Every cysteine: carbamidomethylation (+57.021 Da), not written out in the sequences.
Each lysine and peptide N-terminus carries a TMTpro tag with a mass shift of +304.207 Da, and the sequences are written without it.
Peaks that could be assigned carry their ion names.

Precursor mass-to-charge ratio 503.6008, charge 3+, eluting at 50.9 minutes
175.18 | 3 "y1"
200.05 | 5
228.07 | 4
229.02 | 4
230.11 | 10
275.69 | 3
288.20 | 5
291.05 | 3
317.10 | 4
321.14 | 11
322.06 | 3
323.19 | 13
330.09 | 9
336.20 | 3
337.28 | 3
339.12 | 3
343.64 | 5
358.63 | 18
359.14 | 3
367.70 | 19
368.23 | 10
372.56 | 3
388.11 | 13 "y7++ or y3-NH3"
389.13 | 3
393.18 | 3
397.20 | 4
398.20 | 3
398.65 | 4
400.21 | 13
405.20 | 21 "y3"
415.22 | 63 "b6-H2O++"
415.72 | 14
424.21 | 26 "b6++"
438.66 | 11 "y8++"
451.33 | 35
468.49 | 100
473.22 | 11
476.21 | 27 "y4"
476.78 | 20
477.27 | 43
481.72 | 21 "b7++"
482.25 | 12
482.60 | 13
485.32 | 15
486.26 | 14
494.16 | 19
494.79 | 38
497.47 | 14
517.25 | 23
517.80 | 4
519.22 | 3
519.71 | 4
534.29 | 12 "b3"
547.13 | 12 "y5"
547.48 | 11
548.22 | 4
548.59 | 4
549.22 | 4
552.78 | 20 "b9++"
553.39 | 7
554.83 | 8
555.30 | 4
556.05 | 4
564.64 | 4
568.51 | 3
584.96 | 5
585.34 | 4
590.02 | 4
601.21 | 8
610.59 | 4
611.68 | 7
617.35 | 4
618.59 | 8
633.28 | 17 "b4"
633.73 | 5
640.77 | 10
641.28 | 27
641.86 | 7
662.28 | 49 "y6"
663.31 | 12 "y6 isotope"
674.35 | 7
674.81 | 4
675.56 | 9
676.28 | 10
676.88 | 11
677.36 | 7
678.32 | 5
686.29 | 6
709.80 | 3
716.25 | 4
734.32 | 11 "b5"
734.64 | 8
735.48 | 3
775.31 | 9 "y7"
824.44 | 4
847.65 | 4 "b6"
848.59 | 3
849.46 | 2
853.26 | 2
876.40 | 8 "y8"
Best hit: ASAVTIDAADDR - confident
Explained intensity: 30%; Cleavages seen: 8 of 11; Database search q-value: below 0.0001; From protein: Uncharacterized protein (KY5_0716, A0A291Q2N8); Taxon: Streptomyces formicae; Neutral mass: 1507.781 Da

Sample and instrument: Origin (species): Streptomyces formicae. Sample conditions: material: whole-cell biomass; medium: SFM agar; time: 5 days growth. For digestion, trypsin was used. MS instrument: Orbitrap Eclipse | fragmentation: CID. The fragment scans are low resolution (about ±0.5 m/z).